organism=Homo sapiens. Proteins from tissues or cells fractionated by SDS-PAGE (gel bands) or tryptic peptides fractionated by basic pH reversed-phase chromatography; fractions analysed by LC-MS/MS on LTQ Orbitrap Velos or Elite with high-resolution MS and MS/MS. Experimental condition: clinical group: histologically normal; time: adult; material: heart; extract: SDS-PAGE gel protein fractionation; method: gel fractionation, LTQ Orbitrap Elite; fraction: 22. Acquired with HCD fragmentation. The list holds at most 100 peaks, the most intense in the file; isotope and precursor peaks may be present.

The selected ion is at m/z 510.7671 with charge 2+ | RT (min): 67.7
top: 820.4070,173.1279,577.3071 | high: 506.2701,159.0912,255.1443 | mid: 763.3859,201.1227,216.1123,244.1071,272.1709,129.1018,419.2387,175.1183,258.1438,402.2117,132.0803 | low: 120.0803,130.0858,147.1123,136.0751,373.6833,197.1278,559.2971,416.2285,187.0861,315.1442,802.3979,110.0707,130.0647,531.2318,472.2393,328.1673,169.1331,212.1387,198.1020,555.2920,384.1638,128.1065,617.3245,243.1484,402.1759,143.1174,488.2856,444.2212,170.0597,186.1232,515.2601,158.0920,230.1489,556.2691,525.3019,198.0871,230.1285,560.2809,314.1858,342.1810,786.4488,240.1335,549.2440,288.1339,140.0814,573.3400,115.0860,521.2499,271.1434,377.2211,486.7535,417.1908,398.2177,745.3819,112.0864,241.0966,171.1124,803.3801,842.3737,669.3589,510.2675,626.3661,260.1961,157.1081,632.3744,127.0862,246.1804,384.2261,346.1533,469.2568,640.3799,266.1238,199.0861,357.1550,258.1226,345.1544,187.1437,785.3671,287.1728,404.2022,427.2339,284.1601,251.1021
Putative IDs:
* SLGWASFPR [99%]
PTMs: none; Chemical formula: C48H69N13O12; Theoretical neutral mass: 1019.5189 Da; Mass error: +0.8 ppm; Bond coverage: 7 of 8; Source protein: Cytochrome c oxidase subunit 7A1, mitochondrial (COX7A1, P24310); Organism: Homo sapiens; Observed mass: 1019.520 Da
Fragment ions: 112.0864: imm R-17; 120.0803: imm F; 143.1174: int(LG-28); 157.1081: y1-18; 158.0920: y1-17; 159.0912: imm W; 171.1124: int(LG); 173.1279: a2; 175.1183: y1; 201.1227: b2; 216.1123: int(GW-28); 230.1285: int(WA-28); 230.1489: a3; 240.1335: b3-18; 244.1071: int(GW); 255.1443: y2-17; 258.1226: int(WA); 258.1438: b3; 272.1709: y2; 315.1442: int(GWA); 345.1544: int(WAS); 373.6833: y6-17^2; 402.1759: int(GWAS); 402.2117: y3-17; 416.2285: a4; 419.2387: y3; 444.2212: b4; 506.2701: y4; 515.2601: b5; 559.2971: y5-18; 560.2809: y5-17; 577.3071: y5; 745.3819: y6-18; 763.3859: y6; 802.3979: y7-18; 803.3801: y7-17; 820.4070: y7